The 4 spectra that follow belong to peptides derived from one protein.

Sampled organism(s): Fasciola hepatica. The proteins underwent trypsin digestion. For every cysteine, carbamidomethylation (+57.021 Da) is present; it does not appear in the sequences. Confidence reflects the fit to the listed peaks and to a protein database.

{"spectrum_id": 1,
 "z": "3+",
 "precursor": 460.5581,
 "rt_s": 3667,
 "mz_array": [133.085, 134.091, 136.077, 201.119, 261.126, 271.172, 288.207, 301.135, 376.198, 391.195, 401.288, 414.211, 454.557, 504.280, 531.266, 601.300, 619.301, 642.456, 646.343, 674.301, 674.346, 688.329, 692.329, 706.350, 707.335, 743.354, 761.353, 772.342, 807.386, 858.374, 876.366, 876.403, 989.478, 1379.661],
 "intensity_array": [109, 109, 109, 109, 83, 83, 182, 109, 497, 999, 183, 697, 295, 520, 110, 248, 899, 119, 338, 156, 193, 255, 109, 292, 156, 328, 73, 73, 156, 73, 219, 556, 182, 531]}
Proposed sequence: YHIPYSDLSER (99%)
What each peak is:
391.20 → y3
504.28 → y4
619.30 → y5
706.35 → y6
301.14 → b2
414.21 → b3
674.35 → b5
761.35 → b6
876.40 → b7
989.48 → b8
601.30 → y5-H2O
688.33 → y6-H2O
531.27 → y9-H2O 2+
743.35 → b6-H2O
858.37 → b7-H2O
454.56 → precursor-H2O 3+
1379.66 → precursor
261.13 → int PY
136.08 → imm(Y)

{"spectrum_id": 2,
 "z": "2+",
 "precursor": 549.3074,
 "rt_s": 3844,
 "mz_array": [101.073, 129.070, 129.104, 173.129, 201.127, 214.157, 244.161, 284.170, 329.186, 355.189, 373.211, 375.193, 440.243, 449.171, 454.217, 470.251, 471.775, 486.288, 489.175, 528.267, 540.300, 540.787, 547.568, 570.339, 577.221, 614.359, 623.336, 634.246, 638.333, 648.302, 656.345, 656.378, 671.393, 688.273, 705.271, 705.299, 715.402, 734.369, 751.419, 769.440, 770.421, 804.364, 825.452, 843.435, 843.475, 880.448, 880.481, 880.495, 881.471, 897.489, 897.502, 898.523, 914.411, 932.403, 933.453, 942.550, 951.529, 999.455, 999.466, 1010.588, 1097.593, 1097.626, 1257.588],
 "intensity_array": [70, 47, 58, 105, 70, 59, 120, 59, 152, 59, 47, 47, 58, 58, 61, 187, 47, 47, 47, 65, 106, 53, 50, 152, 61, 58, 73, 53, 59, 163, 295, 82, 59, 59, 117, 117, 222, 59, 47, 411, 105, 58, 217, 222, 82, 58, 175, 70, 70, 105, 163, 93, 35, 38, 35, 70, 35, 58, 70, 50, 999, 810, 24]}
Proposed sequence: SLQISVWHK (99%)
What each peak is:
284.17 → y2
470.25 → y3
656.35 → y5
769.44 → y6
897.49 → y7
1010.59 → y8
201.13 → b2
329.19 → b3
638.33 → y5-H2O
751.42 → y6-H2O
880.48 → y7-NH3
440.24 → y7-H2O 2+
173.13 → a2
540.30 → precursor-H2O 2+
540.79 → precursor-NH3 2+
101.07 → imm(Q)

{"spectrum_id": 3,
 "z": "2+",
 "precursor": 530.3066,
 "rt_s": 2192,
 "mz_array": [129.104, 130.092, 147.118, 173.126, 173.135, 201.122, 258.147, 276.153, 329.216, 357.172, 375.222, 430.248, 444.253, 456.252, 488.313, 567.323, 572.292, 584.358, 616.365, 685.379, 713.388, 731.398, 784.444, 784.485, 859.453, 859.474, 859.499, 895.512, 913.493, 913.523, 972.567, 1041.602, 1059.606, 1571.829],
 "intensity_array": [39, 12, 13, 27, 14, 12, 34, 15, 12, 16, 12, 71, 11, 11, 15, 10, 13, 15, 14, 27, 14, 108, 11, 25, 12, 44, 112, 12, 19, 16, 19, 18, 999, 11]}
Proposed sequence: SLKDQLVEK (99%)
What each peak is:
276.15 → y2
375.22 → y3
488.31 → y4
616.37 → y5
731.40 → y6
859.50 → y7
430.25 → y7 2+
972.57 → y8
201.12 → b2
329.22 → b3
444.25 → b4
685.38 → b6
784.44 → b7
913.49 → b8
258.15 → y2-H2O
713.39 → y6-H2O
173.13 → a2
1059.61 → precursor
357.17 → int DQL

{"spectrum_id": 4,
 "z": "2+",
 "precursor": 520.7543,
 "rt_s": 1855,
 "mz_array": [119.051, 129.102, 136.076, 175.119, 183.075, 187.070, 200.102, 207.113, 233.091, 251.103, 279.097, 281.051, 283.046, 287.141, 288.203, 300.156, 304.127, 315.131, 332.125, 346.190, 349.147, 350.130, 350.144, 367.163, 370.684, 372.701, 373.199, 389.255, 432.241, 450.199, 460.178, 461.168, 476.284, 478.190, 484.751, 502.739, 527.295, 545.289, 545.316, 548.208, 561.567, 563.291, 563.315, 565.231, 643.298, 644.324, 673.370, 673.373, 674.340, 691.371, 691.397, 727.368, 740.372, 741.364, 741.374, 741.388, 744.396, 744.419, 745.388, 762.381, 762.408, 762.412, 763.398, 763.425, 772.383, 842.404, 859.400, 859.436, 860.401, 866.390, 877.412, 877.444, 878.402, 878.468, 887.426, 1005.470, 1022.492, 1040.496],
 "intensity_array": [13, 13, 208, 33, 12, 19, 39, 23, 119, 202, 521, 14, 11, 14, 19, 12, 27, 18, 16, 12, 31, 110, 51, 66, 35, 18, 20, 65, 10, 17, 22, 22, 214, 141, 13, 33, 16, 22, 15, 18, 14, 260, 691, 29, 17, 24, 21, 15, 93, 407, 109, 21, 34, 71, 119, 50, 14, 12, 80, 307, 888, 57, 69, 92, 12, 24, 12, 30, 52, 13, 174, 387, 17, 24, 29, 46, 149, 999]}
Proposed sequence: YDAQSSTLR (99%)
What each peak is:
175.12 → y1
288.20 → y2
389.26 → y3
476.28 → y4
563.32 → y5
691.37 → y6
346.19 → y6 2+
762.41 → y7
877.44 → y8
279.10 → b2
350.13 → b3
478.19 → b4
565.23 → b5
866.39 → b8
673.37 → y6-H2O
674.34 → y6-NH3
744.40 → y7-H2O
745.39 → y7-NH3
372.70 → y7-H2O 2+
373.20 → y7-NH3 2+
859.44 → y8-H2O
860.40 → y8-NH3
332.13 → b3-H2O
460.18 → b4-H2O
461.17 → b4-NH3
251.10 → a2
450.20 → a4
1040.50 → precursor
187.07 → int DA
200.10 → int AQ
315.13 → int DAQ
136.08 → imm(Y)

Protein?
Synaptotagmin 4 (D915_004300, A0A4E0RUZ6).

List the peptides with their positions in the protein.
SLKDQLVEK (92-100), YDAQSSTLR (653-661), YHIPYSDLSER (717-727), SLQISVWHK (728-736).

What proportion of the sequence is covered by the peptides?
Residue count: 38 covered of 920 total (4%).